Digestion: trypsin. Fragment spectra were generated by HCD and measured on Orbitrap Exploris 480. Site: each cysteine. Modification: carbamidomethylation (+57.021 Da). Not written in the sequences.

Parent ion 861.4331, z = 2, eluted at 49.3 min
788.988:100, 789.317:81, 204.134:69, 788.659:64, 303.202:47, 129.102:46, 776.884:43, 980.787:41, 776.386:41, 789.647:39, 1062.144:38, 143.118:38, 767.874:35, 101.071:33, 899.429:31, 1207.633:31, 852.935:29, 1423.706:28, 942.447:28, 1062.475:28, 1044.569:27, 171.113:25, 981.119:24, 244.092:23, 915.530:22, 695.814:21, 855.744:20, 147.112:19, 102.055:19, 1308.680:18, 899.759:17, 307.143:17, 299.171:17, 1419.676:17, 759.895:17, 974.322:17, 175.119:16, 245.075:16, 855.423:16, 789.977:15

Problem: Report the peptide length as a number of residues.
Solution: 16 residues long.

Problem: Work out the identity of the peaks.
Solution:
mz,ion
204.13,y2+
303.20,y3+
129.10,y1-H2O+
776.88,y14++ M+1
776.39,y14++
143.12,a2+
767.87,y14-NH3++
101.07,imm(Q)
1207.63,y11+
1423.71,y13+
1044.57,y10+
171.11,b2+
915.53,y9+
147.11,y1+
102.06,imm(E)
1308.68,y12+
299.17,b3+
1419.68,b13+

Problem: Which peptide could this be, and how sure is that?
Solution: AVQDTYENAKEAVVGK
Match confidence: good, 90%

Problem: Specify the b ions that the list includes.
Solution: b2, b3 and b13.

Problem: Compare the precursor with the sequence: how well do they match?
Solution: The computed m/z is 861.4389; the error is therefore -6.7 ppm.

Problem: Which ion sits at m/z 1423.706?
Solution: The peak at m/z 1423.706 is y13+: the last 13 residues (DTYENAKEAVVGK), charge 1+.

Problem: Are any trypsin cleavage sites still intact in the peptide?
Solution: Yes: after K10 (1 in all).